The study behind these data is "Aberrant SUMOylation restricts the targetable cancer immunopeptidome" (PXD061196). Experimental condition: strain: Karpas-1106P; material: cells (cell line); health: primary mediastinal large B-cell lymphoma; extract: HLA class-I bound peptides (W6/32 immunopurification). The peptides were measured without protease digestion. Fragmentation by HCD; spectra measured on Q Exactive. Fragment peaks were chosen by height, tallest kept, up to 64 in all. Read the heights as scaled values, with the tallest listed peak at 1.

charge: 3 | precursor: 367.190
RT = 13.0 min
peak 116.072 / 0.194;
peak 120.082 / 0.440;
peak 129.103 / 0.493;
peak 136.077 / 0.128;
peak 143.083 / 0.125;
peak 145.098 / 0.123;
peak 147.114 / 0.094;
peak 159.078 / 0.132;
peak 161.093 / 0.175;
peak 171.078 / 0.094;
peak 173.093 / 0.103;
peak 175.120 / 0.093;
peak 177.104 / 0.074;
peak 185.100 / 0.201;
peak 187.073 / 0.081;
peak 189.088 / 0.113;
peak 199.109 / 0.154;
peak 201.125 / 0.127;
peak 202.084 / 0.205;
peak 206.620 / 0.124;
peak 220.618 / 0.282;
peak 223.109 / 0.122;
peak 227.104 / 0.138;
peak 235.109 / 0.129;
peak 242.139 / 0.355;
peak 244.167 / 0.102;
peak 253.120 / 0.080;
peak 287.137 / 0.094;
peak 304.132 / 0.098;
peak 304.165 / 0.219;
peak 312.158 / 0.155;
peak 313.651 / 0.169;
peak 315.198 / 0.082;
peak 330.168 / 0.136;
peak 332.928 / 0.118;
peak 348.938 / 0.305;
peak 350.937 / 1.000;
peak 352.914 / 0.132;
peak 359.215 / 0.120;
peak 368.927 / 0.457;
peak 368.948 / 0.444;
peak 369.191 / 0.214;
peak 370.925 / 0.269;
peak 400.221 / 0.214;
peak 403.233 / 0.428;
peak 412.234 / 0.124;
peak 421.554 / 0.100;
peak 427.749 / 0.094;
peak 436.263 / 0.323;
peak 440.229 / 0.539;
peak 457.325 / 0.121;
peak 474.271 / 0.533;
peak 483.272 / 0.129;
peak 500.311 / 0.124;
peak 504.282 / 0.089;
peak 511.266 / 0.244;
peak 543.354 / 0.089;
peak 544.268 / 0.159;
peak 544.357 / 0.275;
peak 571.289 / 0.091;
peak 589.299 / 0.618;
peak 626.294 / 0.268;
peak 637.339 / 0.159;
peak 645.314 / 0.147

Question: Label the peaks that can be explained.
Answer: 304.165 [y(2)] | 403.233 [y(3)] | 474.271 [y(4)] | 589.299 [y(5)] | 369.191 [b(3)] | 185.100 [b(3)^2] | 440.229 [b(4)] | 220.618 [b(4)^2] | 511.266 [b(5)] | 626.294 [b(6)] | 313.651 [b(6)^2] | 287.137 [y(2)-NH3] | 571.289 [y(5)-H2O] | 412.234 [a(4)] | 483.272 [a(5)]

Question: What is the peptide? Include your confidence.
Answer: PRDAADAVRE
Certainty: confident

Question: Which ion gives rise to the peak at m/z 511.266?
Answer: m/z: 511.266 | Ion: b(5) | Description: the first 5 residues (PRDAA), charge 1+

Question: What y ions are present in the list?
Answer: y2, y3, y4 and y5.

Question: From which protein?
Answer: Serine/arginine-rich splicing factor 3 (SRSF3, P84103), residues 56 to 65.